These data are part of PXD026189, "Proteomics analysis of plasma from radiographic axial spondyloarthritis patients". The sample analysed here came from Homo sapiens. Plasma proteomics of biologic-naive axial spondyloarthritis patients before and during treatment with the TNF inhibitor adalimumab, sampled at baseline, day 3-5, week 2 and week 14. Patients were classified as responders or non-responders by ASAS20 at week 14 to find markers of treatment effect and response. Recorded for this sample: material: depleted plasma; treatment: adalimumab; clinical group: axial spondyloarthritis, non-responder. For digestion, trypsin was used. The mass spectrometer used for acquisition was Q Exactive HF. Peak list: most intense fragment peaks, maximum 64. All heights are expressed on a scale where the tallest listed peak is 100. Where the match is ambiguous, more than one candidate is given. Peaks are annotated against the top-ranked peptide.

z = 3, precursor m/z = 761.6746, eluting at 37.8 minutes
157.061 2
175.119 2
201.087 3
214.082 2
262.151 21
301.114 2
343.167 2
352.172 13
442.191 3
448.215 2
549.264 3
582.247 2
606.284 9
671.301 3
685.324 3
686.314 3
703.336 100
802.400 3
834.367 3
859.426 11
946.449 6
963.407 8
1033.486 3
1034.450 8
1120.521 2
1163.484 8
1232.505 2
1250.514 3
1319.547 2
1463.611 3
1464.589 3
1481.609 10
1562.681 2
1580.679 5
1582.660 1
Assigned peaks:
mz,ion
175.119,y1 +R
606.284,y4 +MNW
703.336,y5 +P
352.172,y5^2+
1034.450,y17^2+
1580.679,b14
686.314,y5-NH3
1562.681,b14-H2O
First choice: KSQPGMDVNQM[+15.9949]SFNPMNWR
Probability correct: 0.55
Alternatives: KSQPGM[+15.9949]DVNQMSFNPMNWR (0.35)
Species: Homo sapiens | Precursor neutral mass: 2282.002 Da
Further peaks fit a co-eluting peptide: KYTYNYEAESSSGVPGTADSR [z=3] - y2 262.151, y4 448.215, y5 549.264, y9 859.426, y11 1033.486, y12 1120.521